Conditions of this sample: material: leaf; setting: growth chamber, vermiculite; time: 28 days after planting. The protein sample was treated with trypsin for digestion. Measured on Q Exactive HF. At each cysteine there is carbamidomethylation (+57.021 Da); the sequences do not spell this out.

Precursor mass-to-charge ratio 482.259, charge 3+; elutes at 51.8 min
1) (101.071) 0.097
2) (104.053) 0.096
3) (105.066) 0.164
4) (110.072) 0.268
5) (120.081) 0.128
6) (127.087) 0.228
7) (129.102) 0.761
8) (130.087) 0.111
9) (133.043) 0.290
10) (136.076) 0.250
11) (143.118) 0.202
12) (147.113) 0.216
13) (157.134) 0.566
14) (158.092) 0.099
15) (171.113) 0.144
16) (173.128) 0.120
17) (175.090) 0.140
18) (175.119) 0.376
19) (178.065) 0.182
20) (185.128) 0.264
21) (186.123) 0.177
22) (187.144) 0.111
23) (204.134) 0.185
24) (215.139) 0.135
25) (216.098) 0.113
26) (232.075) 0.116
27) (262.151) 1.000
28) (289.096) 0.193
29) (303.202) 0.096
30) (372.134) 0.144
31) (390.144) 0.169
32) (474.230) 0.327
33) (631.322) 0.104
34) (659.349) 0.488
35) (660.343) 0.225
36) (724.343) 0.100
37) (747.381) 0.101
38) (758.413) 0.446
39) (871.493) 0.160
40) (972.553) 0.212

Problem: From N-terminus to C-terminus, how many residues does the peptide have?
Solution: 13 residues.

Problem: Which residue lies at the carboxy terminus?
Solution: Arginine, R.

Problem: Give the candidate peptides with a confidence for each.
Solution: LACQTIVGKPDSR
Reliability: 0.99
Alternative assignments: none in contention

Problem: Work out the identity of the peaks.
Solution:
y(1) 175.119
y(2) 262.151
y(4) 474.230
y(6) 659.349
y(7) 758.413
y(8) 871.493
y(9) 972.553
b(2) 185.128
y(1)-NH3 158.092
a(2) 157.134
internal GK 186.123
internal TI-CO 187.144
internal TI 215.139
internal AC 232.075
internal CQ 289.096
internal CQT-H2O 372.134
internal CQT 390.144
immonium Q 101.071
immonium C(cam) 133.043

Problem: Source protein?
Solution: 2Fe-2S ferredoxin-type domain-containing protein (LOC100820264, I1MCT0), residues 153 to 165.

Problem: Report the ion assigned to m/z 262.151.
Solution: The signal at m/z 262.151 is annotated y(2): the last 2 residues (SR), charge 1+.

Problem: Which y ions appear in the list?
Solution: y1, y2, y4, y6, y7, y8 and y9.